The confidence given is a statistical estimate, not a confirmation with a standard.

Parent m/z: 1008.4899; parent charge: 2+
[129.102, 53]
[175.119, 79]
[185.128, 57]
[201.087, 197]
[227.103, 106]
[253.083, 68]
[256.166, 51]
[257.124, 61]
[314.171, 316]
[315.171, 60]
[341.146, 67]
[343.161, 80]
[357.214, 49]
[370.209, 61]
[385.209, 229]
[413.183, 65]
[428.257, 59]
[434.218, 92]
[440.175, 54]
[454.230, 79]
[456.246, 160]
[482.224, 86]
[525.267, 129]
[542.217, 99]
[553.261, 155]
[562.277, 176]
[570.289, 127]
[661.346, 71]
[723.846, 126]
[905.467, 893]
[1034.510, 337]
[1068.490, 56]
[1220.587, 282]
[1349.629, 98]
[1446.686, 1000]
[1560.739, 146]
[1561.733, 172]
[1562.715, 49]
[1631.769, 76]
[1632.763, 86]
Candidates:
1. AELAANPEWEPFVQMQR (secure, 99%)
Mods: none | Formula: C90H134N24O27S | Intensity explained: 86% | Backbone bonds with an ion: 13 of 16 | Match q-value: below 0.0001 | Protein: Transcriptional regulator, TraR/DksA family (Amuc_0096, B2ULP7) | Location: 47-63 | Taxon: Akkermansia muciniphila | Observed mass: 2014.965 Da | Order not fixed by the main ion series: A1-E2, P11-F12, M15-Q16
Explained peaks:
[129.102, 53] unknown
[175.119, 79] y1
[185.128, 57] internal LA
[201.087, 197] b2
[227.103, 106] internal PE
[253.083, 68] unknown
[256.166, 51] internal LAA
[257.124, 61] internal AAN
[314.171, 316] b3
[315.171, 60] unknown
[341.146, 67] internal NPE
[343.161, 80] unknown
[357.214, 49] a4
[370.209, 61] internal LAAN
[385.209, 229] b4
[413.183, 65] internal PEW
[428.257, 59] unknown
[434.218, 92] y3
[440.175, 54] unknown
[454.230, 79] unknown
[456.246, 160] b5
[482.224, 86] unknown
[525.267, 129] unknown
[542.217, 99] unknown
[553.261, 155] b6-NH3
[562.277, 176] y4
[570.289, 127] b6
[661.346, 71] y5
[723.846, 126] y11(2+)
[905.467, 893] y7
[1034.510, 337] y8
[1068.490, 56] unknown
[1220.587, 282] y9
[1349.629, 98] y10
[1446.686, 1000] y11
[1560.739, 146] y12
[1561.733, 172] y12 M+1
[1562.715, 49] unknown
[1631.769, 76] y13
[1632.763, 86] y13 M+1

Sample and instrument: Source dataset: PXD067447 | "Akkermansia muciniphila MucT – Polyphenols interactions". Source species: Akkermansia muciniphila ATCC BAA-835. Enzyme used for proteolysis: trypsin. MS instrument: Orbitrap Exploris 480 | fragmentation: HCD.